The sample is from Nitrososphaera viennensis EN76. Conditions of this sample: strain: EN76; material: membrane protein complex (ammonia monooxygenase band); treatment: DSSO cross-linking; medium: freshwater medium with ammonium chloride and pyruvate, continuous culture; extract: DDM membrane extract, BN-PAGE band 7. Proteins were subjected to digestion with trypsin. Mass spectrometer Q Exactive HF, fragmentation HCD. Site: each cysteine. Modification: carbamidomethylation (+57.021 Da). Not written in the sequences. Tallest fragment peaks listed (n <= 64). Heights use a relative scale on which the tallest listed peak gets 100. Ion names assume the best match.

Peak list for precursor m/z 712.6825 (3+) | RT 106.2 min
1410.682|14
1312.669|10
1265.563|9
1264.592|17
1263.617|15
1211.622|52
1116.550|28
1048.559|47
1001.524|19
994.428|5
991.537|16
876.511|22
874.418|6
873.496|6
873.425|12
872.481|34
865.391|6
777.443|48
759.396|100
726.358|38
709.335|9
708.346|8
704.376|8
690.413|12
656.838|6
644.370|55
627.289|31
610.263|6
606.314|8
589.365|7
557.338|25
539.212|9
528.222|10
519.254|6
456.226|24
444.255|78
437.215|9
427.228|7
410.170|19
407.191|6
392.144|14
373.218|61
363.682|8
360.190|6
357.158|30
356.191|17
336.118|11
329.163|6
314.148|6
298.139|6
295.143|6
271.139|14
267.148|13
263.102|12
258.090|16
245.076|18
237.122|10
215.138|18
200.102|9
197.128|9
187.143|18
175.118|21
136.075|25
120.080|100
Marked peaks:
120.080: Imm-F
175.118: y1
200.102: b2
245.076: int DE
258.090: int PC
263.102: int FD
267.148: int FF-CO
271.139: b3
295.143: int FF
356.191: y3-NH3
357.158: int PCV
373.218: y3
392.144: int FDE
410.170: int FFD
427.228: y4-NH3
444.255: y4
456.226: int PCVV
528.222: b5
539.212: int FFDE
557.338: y5
610.263: b6-NH3
627.289: b6
644.370: y6
708.346: b7-H2O
709.335: b7-NH3
726.358: b7
759.396: y7
872.481: y8
873.425: b8
1001.524: y9
1116.550: y10
1263.617: y11
1410.682: y12
Top candidate: QAAPCVVFFDEIDSIAPTR (confidence 0.99)
Mods: only the fixed ones | Elemental formula: C95H146N24O30S | Theoretical neutral mass: 2135.0357 Da | Mass error: -4.7 ppm | Cleavages seen: 15 of 18 | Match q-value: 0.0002 | Organism: Nitrososphaera viennensis